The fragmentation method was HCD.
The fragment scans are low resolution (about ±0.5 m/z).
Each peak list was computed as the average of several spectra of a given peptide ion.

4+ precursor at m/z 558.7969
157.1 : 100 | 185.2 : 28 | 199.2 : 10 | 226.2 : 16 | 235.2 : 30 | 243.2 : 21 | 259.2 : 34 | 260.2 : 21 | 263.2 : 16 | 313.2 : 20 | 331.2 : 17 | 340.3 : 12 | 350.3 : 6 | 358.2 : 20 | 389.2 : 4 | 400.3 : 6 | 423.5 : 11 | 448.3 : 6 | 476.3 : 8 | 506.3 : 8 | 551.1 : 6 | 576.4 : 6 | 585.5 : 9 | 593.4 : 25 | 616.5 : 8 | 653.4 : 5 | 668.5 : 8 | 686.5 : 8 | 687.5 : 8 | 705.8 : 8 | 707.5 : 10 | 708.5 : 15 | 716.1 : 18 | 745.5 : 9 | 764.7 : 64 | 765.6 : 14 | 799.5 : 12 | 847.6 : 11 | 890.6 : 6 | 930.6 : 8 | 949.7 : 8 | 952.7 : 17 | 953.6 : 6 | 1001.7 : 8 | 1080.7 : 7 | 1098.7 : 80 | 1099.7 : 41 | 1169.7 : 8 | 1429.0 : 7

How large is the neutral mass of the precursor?
2231.158 Da = 4 × (m/z − 1.00728).

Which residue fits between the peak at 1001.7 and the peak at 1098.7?
The interval measures 97.0 and matches proline (P), residue mass 97.1.

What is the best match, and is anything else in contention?
  ALSGGGVYVSDKPGVHDFSVLK 99%

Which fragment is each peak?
{"a2": 157.1, "y10": 1098.7, "y14 2+": 764.7, "y10 13C": 1099.7, "b2": 185.2, "y5": 593.4, "y2-NH3": 243.2, "a5": 358.2, "y18 2+": 952.7, "y6": 708.5, "y7 2+": 423.5, "y9": 1001.7, "b8-H2O": 687.5, "y10-H2O": 1080.7, "y13": 1429.0, "y12 3+": 448.3, "y5-NH3": 576.4}